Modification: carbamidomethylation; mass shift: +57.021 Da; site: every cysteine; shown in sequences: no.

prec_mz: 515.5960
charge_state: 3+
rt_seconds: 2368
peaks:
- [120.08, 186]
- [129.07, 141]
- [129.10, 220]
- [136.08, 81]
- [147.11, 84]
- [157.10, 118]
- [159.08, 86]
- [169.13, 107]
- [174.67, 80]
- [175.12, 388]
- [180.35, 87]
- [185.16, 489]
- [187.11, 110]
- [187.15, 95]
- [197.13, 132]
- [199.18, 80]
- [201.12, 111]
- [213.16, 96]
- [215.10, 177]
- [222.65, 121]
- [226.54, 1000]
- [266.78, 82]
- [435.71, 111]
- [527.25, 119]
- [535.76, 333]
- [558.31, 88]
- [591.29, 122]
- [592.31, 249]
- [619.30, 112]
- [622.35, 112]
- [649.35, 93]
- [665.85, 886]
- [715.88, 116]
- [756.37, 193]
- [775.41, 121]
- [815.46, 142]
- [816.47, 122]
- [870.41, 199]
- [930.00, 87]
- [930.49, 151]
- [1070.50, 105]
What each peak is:
- y1, 175.12
- y7^2, 435.71
- y9-17^2, 527.25
- y9^2, 535.76
- y10^2, 592.31
- y5, 619.30
- y6, 756.37
- y7, 870.41
Best candidate: M[+15.9949]TLLSLNHDTVER
Confidence: confident, 99%
Theoretical neutral mass: 1543.7664 Da
Explained intensity: 23%
Backbone bonds with an ion: 6 of 12
Protein match: F-box domain-containing protein (FOMPIDRAFT_1025219, S8DUP3)
Protein positions: 7-19
Order not fixed by the main ion series: M1-L3, S5-L6, D9-E12

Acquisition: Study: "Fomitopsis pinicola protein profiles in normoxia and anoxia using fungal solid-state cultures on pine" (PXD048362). The sample analysed here came from Fomitopsis pinicola. Cleaved with trypsin. Spectrometer: Orbitrap Exploris 480.